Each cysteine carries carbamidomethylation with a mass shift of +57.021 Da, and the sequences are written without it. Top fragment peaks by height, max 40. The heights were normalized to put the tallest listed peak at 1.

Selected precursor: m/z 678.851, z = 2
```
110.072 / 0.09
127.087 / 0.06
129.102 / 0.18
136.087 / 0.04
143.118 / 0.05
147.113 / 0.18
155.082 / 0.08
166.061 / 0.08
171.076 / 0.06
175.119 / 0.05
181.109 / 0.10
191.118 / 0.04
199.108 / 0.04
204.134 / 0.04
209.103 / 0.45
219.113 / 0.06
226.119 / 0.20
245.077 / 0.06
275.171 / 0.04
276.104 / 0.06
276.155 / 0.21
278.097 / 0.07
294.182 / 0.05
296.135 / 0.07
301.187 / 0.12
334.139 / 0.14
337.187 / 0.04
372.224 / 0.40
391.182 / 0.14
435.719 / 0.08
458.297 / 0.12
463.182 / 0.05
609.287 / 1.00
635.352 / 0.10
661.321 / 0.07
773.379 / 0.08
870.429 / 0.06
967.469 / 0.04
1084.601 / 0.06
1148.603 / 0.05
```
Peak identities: {"147.113": "y1 +K", "275.171": "y2 +Q", "372.224": "y3 +P", "1148.603": "y11", "209.103": "b2 +AH", "296.135": "b3 +S", "129.102": "y1-H2O", "1084.601": "y11-CH4SO", "967.469": "b10-H2O", "181.109": "a2", "110.072": "immonium H"}
Likeliest peptide: AHSSM(ox)VGVSLPQK 90%
Modified residues: oxidation on M5
Chemical formula: C57H97N17O19S
Theoretical neutral mass: 1355.6867 Da
Explained intensity: 34%
Residues whose order the peaks leave open: A1-H2, S4-L10

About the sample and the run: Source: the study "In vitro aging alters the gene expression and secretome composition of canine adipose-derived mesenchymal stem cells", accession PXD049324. Sample organism: Canis lupus familiaris. The sample: strain: adipose-derived mesenchymal stem cells; material: secretome (conditioned culture medium); health: healthy donor; medium: serum-free DMEM low glucose, 48 h; extract: TCA/deoxycholate protein precipitation, trypsin digest. Proteins were cut into peptides with trypsin. MS used: Q Exactive Plus.